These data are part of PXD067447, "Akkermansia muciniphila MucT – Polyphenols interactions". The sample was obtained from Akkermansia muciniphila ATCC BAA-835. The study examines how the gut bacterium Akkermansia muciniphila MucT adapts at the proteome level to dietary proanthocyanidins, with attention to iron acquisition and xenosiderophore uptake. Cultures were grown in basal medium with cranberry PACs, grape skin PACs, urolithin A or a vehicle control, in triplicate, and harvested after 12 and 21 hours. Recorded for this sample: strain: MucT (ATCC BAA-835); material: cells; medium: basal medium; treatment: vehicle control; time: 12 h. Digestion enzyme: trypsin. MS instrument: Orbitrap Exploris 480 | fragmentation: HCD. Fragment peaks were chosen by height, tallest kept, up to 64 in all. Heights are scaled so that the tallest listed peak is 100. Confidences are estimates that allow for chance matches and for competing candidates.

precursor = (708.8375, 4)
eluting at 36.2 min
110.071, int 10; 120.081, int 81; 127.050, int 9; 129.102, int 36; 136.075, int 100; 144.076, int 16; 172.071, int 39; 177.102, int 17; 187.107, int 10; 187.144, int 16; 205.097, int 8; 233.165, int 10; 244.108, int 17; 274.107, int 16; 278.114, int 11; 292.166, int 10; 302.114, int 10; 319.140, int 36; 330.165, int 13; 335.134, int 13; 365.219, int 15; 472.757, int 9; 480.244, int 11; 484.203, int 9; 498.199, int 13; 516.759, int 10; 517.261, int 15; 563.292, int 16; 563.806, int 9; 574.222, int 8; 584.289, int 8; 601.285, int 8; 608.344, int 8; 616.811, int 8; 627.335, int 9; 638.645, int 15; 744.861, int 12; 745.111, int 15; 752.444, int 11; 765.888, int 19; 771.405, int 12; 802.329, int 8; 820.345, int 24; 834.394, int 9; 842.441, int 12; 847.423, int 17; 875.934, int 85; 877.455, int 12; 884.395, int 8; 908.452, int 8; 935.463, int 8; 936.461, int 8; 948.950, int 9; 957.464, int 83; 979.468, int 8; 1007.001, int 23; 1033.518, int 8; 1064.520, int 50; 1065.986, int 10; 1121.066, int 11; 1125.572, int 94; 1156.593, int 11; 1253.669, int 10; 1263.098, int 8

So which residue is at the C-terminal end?
Lysine [K].

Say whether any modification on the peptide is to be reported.
Negative.

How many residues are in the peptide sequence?
Length: 24 residues.

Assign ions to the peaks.
365.219: y3, 480.244: y4, 608.344: y5, 771.405: y6, 842.441: y7, 1125.572: y9, 563.292: y9 2+, 1253.669: y10, 627.335: y10 2+, 765.888: y12 2+, 847.423: y13 2+, 875.934: y14 2+, 584.289: y14 3+, 957.464: y15 2+, 638.645: y15 3+, 1007.001: y16 2+, 1064.520: y17 2+, 1121.066: y18 2+, 172.071: b2, 319.140: b3, 820.345: b8, 129.102: y1-H2O, 948.950: y15-NH3 2+, 302.114: b3-NH3, 574.222: b6-H2O, 802.329: b8-H2O, 144.076: a2, 177.102: int(GF-CO), 205.097: int(GF), 278.114: int(YN), 292.166: int(YK), 330.165: int(DTL), 335.134: int(GYN), 498.199: int(YGYN), 120.081: F immonium, 136.075: Y immonium

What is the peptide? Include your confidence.
NGFGDTLDVYGYNYKPWAYKDFAK
Assignment confidence: 99%

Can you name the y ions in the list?
y3, y4, y5, y6, y7, y9, y10, y12, y13, y14, y15, y16, y17 and y18.